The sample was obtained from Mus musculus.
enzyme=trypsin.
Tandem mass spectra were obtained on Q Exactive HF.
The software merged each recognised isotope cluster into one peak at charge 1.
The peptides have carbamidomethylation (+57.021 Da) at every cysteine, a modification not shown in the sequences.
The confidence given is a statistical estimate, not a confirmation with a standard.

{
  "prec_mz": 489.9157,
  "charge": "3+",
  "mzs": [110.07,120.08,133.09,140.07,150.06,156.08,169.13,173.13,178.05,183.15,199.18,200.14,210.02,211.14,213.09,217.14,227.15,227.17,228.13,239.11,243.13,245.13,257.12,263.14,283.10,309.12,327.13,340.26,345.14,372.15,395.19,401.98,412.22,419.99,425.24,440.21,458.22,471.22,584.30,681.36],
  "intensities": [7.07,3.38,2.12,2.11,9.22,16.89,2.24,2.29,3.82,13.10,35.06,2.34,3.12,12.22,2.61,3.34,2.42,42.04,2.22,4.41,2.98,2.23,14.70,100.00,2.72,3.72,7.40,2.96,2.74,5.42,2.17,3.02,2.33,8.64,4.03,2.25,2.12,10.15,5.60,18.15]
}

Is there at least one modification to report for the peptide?
None.

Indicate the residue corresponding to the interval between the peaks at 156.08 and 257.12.
The distance between the peaks is 101.04, which fits the residue mass of threonine (T), 101.05.

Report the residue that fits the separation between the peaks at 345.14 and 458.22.
The two peaks differ by 113.08; this matches leucine or isoleucine (L/I), residue mass 113.08.

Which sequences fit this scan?
ETNLESLPLVDTH, probability 99%

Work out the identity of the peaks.
  156.08 y1
  257.12 y2
  372.15 y3
  471.22 y4
  584.30 y5
  681.36 y6
  345.14 b3
  458.22 b4
  239.11 y2-18
  213.09 b2-18
  327.13 b3-18
  440.21 b4-18
  425.24 internal PLVD
  110.07 immonium H